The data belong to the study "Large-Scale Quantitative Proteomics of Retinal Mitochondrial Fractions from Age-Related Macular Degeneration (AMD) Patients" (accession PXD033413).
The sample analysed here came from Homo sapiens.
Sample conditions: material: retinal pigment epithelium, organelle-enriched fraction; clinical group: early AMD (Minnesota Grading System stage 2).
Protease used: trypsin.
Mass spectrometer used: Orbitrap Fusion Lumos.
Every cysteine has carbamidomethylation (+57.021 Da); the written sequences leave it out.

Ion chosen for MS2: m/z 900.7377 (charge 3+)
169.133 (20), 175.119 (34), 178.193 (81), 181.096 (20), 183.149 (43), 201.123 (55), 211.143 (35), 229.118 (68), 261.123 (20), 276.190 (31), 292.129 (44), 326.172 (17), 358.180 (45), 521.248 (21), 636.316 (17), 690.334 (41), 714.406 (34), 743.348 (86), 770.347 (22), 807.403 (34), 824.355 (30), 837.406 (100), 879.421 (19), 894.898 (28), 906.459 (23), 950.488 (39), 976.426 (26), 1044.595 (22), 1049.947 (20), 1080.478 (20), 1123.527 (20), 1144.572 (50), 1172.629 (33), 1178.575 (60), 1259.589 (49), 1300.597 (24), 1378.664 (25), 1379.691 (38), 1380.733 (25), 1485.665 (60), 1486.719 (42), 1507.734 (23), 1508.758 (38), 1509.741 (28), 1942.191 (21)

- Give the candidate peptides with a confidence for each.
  {"VEYPIM(ox)YSTDPEN(deam)GHIFNCIQR": "confident, 98%"}

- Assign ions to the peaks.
  y1 175.119
y5 690.334
y6 837.406
y7 950.488
y9 1144.572
y10 1259.589
y12^2 743.348
y15^2 894.898
y16^2 976.426
y17^2 1049.947
y19^3 770.347
b2 229.118
a2 201.123
internal-PI-CO 183.149
internal-PI 211.143
internal-YP 261.123
internal-PIM(ox) 358.180